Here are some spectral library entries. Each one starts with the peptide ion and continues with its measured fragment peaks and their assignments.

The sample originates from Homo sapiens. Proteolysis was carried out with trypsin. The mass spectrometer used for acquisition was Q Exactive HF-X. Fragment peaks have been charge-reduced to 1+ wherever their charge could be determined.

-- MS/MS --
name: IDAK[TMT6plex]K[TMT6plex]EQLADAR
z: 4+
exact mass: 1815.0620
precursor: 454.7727
m/z	интенсивность (%)	отнесение
101.071	5	imm Q
102.055	8	imm E
110.071	13
112.087	4	imm R-NH3
114.066	3
115.087	3
136.076	3
158.093	9	y1-NH3
167.118	4
173.150	3
175.119	27	y1
193.634	4
195.113	10
197.129	5
214.973	4
229.130	8	y2-NH3
230.171	66	intact tag
240.099	3
246.157	100	y2
248.181	4
258.109	3	int ADA
273.213	4
301.208	9
313.245	3
317.203	5
330.271	4
343.255	6
361.184	13	y3
376.276	11
386.261	5
432.221	21	y4
458.282	31
473.330	4
486.362	3
504.335	4
545.306	16	y5
546.346	6
563.355	6	b6-H2O(2+)
595.358	3
656.337	6	y6-NH3
673.365	6	y6
802.407	4	y7
844.493	4
858.583	38
886.578	84
903.605	26
1014.674	22	b5
1097.710	5
1115.722	9	a6
1125.705	17	b6-H2O
1143.715	21	b6
1160.743	8
1206.691	6
1208.696	4
1271.773	6	b7
1298.814	4
1339.841	6
1356.861	8
1817.083	16
1954.304	5
1960.315	3
2112.432	9
2113.252	5
2115.443	6
Confidence: 99%

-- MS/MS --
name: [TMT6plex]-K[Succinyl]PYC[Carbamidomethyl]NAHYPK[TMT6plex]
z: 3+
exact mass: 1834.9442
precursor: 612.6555
m/z	интенсивность (%)	отнесение
110.072	67	imm H
133.043	6	imm C(cam)
136.076	7	imm Y
155.126	2
156.123	2
158.093	3
158.136	2
173.150	3
175.119	10
176.160	2
181.109	4	int AH-CO
186.154	2
188.160	3
209.104	5	int AH
214.225	2
230.171	50	intact tag
233.129	6	int PY-CO
248.181	2
261.124	6	int PY
273.136	8	int HY-CO
275.082	5	int C[Carbamidomethyl]N
301.130	6	int HY
304.162	2
313.244	3
316.201	3
318.211	4
330.145	3
330.271	3
346.119	2	int C[Carbamidomethyl]NA
376.277	30	y1
393.160	2
421.155	5	int PYC[Carbamidomethyl]
430.287	2	a1
444.189	3
455.319	2	y2-H2O
458.283	82	b1
473.330	100	y2
522.305	3
535.199	6	int PYC[Carbamidomethyl]N
543.334	2
555.336	7	b2
606.236	4	int PYC[Carbamidomethyl]NA
618.384	3	y3-H2O
636.394	18	y3
646.379	2
656.420	3
690.404	5	a3
704.325	3
718.399	11	b3
774.457	2
787.421	3
850.435	2	a4
878.431	2	b4
879.432	3
964.482	3	a5
992.474	5	b5
993.477	10
1035.516	8	a6
1063.510	20	b6
1068.497	2
1156.551	5
1173.579	3
1200.568	2	b7
1837.100	3
Confidence: 90%

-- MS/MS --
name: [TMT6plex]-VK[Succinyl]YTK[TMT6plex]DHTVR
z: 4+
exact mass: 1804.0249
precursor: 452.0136
m/z	интенсивность (%)	отнесение
110.071	54	imm H
112.087	4	imm R-NH3
113.116	4
136.076	39	imm Y
155.126	5
156.124	5
158.093	6	y1-NH3
158.136	4
173.129	6
173.150	8
175.119	33	y1
183.113	5
184.097	16
186.153	5
188.160	5
201.124	5
230.171	100	intact tag
247.646	4	y4-H2O(2+)
248.181	10
253.094	4
274.188	13	y2
301.244	12	a1
313.245	5
329.240	26	b1
330.271	4
346.266	30
375.236	27	y3
376.276	15
447.314	6
457.335	6
473.294	7
494.284	6	y4-H2O
511.346	7
512.295	30	y4
539.340	13	b2-H2O
557.351	22	b2
574.342	6	int TK[TMT6plex]D
627.322	6	y5
720.415	4	b3
985.585	5
1067.618	5	y7-H2O
1085.629	10	y7
1178.724	5	b5
1194.736	7
1248.693	8	y8
1293.748	14	b6
1490.937	22
1494.952	25
1649.067	78
1669.991	4
1688.011	6
1706.023	6
1788.028	5
1788.105	7
1794.139	5
1797.127	6
1805.191	43
1874.198	5
1945.231	26
1949.251	10
1951.245	10
2030.321	5
2102.359	36
2105.370	21
Confidence: 90%